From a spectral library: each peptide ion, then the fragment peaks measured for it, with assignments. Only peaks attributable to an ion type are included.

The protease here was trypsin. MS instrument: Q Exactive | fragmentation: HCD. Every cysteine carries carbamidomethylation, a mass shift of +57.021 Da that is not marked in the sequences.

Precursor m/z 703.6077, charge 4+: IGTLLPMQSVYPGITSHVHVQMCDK
[199.1806,84] internal LL-28
[201.1058,297] internal PM-28
[215.1393,122] internal TL
[225.0986,86] internal SH
[227.1755,86] internal LL
[228.1345,124] internal VQ
[229.1007,264] internal PM
[237.1347,108] internal HV
[254.1500,596] b3-18
[262.1398,186] y2
[268.1656,147] internal PGI
[272.1606,343] b3
[318.1450,85] internal YPG
[357.1593,643] internal PMQ
[357.2497,193] a4
[367.2343,264] b4-18
[385.2447,313] b4
[422.1709,274] y3
[444.1916,186] internal PMQS
[470.3346,131] a5
[480.3187,180] b5-18
[498.3289,190] b5
[536.9264,346] y14^3
[553.2120,251] y4
[593.3046,132] internal PGITSH
[620.7815,83] y10^2
[664.2447,105] y5-17
[671.3042,253] y11^2
[681.2701,169] y5
[756.3598,338] y13^2
[780.3382,209] y6
[795.8802,84] y14-18^2
[796.3811,100] y14-18^2 iso1
[804.8851,999] y14^2
[886.4179,211] y15^2
[917.3964,339] y7
[923.5005,143] b9-18
[1016.4650,129] y8
[1341.6041,102] y11
Reliability: 0.99